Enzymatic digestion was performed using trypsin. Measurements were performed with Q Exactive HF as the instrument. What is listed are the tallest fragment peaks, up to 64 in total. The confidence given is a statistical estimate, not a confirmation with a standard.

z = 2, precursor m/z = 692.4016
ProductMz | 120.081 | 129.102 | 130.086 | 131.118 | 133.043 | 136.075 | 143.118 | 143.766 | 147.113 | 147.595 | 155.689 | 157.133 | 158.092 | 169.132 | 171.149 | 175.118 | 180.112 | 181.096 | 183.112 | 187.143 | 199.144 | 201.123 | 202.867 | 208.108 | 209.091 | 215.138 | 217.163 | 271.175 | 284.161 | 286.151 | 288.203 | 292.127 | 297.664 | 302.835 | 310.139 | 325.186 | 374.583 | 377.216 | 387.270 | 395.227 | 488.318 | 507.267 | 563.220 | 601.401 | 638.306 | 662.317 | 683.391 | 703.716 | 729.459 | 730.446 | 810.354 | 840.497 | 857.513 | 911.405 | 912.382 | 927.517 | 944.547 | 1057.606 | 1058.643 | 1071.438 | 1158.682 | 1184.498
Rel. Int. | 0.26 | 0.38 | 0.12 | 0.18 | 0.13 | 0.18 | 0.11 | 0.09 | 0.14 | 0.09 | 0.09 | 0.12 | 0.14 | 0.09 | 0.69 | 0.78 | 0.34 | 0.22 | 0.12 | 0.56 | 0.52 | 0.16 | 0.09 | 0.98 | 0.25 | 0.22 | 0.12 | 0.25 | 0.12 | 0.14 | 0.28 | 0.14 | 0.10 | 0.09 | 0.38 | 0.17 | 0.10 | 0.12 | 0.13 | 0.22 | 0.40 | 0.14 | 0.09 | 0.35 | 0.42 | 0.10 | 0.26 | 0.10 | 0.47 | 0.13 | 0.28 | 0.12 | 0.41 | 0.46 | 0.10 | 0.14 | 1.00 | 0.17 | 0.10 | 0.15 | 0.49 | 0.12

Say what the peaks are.
- 944.55: y8
- 208.11: b2-18
- 175.12: y1
- 187.14: internal TL-28
- 1158.68: y10
- 729.46: y6
- 857.51: y7
- 488.32: y4
- 310.14: b3-17
- 601.40: y5
- 288.20: y2
- 683.39: precursor-18(2+)
- 209.09: b2-17
- 271.18: y2-17
- 215.14: internal TL
- 201.12: internal LS
- 158.09: y1-17
- 927.52: y8-17
- 387.27: y3
- 840.50: y7-17
- 183.11: internal LS-18

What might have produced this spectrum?
QPTLSQQLTVLR
Reliability: 0.99
Probable co-eluting peptide: VVLC[Carbamidomethyl]TGDMGFGAR, 2+, precursor 691.83. Ions: b2 199.14, y5 507.27, y6 638.31, y8 810.35, y9 911.41, y10 1071.44